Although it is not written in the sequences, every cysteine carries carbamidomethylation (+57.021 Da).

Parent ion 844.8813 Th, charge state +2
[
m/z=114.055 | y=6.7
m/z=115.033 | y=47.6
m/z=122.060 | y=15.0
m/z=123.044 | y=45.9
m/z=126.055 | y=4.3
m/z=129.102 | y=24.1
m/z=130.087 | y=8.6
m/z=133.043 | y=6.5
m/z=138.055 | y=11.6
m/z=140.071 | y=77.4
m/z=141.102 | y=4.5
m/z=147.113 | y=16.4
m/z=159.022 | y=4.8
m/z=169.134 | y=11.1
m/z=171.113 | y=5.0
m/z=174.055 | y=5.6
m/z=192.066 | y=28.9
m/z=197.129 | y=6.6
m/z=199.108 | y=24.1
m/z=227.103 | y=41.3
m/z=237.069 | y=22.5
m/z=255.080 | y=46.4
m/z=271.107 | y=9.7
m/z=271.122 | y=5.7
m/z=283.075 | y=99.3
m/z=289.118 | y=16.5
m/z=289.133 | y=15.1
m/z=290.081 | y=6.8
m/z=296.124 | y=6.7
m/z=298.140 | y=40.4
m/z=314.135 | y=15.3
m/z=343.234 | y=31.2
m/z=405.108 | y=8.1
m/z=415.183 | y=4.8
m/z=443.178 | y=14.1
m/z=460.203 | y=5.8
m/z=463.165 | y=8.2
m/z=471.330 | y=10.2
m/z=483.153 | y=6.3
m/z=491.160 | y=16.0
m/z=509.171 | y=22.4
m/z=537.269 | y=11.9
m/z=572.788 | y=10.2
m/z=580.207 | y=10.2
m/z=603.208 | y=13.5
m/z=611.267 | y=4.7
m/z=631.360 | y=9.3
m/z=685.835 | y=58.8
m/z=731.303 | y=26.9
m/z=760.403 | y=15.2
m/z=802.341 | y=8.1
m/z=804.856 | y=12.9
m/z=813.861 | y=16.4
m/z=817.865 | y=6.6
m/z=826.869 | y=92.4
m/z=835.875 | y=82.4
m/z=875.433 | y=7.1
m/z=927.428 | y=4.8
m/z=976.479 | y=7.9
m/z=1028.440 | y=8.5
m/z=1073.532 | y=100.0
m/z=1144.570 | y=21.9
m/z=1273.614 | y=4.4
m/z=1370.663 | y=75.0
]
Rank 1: GTCPEAPTDECKPVK [0.90]
Mods: only the fixed ones; Monoisotopic mass: 1687.7546 Da; Error: -3.9 ppm; Share of listed intensity explained: 45%; Bond coverage: 11 of 14; Protein match: Serotransferrin (TF, P02787); Protein positions: 348-362; Stretches of unproven order: G1-C3, P13-V14
Labelled peaks:
[
m/z=114.055 | y=6.7 | ann=unassigned
m/z=115.033 | y=47.6 | ann=unassigned
m/z=122.060 | y=15.0 | ann=unassigned
m/z=123.044 | y=45.9 | ann=unassigned
m/z=126.055 | y=4.3 | ann=unassigned
m/z=129.102 | y=24.1 | ann=y1-H2O
m/z=130.087 | y=8.6 | ann=y1-NH3
m/z=133.043 | y=6.5 | ann=C(cam) immonium
m/z=138.055 | y=11.6 | ann=unassigned
m/z=140.071 | y=77.4 | ann=unassigned
m/z=141.102 | y=4.5 | ann=unassigned
m/z=147.113 | y=16.4 | ann=y1
m/z=159.022 | y=4.8 | ann=unassigned
m/z=169.134 | y=11.1 | ann=unassigned
m/z=171.113 | y=5.0 | ann=unassigned
m/z=174.055 | y=5.6 | ann=unassigned
m/z=192.066 | y=28.9 | ann=unassigned
m/z=197.129 | y=6.6 | ann=unassigned
m/z=199.108 | y=24.1 | ann=unassigned
m/z=227.103 | y=41.3 | ann=unassigned
m/z=237.069 | y=22.5 | ann=unassigned
m/z=255.080 | y=46.4 | ann=unassigned
m/z=271.107 | y=9.7 | ann=unassigned
m/z=271.122 | y=5.7 | ann=unassigned
m/z=283.075 | y=99.3 | ann=unassigned
m/z=289.118 | y=16.5 | ann=unassigned
m/z=289.133 | y=15.1 | ann=unassigned
m/z=290.081 | y=6.8 | ann=unassigned
m/z=296.124 | y=6.7 | ann=int PTD-H2O
m/z=298.140 | y=40.4 | ann=int PEA
m/z=314.135 | y=15.3 | ann=int PTD
m/z=343.234 | y=31.2 | ann=y3
m/z=405.108 | y=8.1 | ann=int DEC
m/z=415.183 | y=4.8 | ann=unassigned
m/z=443.178 | y=14.1 | ann=int PTDE
m/z=460.203 | y=5.8 | ann=unassigned
m/z=463.165 | y=8.2 | ann=unassigned
m/z=471.330 | y=10.2 | ann=y4
m/z=483.153 | y=6.3 | ann=unassigned
m/z=491.160 | y=16.0 | ann=unassigned
m/z=509.171 | y=22.4 | ann=unassigned
m/z=537.269 | y=11.9 | ann=y9++
m/z=572.788 | y=10.2 | ann=y10++
m/z=580.207 | y=10.2 | ann=unassigned
m/z=603.208 | y=13.5 | ann=int PTDEC
m/z=611.267 | y=4.7 | ann=int PEAPTD
m/z=631.360 | y=9.3 | ann=y5
m/z=685.835 | y=58.8 | ann=y12++
m/z=731.303 | y=26.9 | ann=int PTDECK
m/z=760.403 | y=15.2 | ann=y6
m/z=802.341 | y=8.1 | ann=unassigned
m/z=804.856 | y=12.9 | ann=unassigned
m/z=813.861 | y=16.4 | ann=unassigned
m/z=817.865 | y=6.6 | ann=unassigned
m/z=826.869 | y=92.4 | ann=unassigned
m/z=835.875 | y=82.4 | ann=prec-H2O++
m/z=875.433 | y=7.1 | ann=y7
m/z=927.428 | y=4.8 | ann=unassigned
m/z=976.479 | y=7.9 | ann=y8
m/z=1028.440 | y=8.5 | ann=unassigned
m/z=1073.532 | y=100.0 | ann=y9
m/z=1144.570 | y=21.9 | ann=y10
m/z=1273.614 | y=4.4 | ann=y11
m/z=1370.663 | y=75.0 | ann=y12
]

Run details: Species sampled: Homo sapiens. The sample: material: plasma; extract: strong anion exchange eluate, 0.4 M NaCl, chondroitinase ABC; method: Q Exactive, HCD. Fragmentation was carried out by HCD.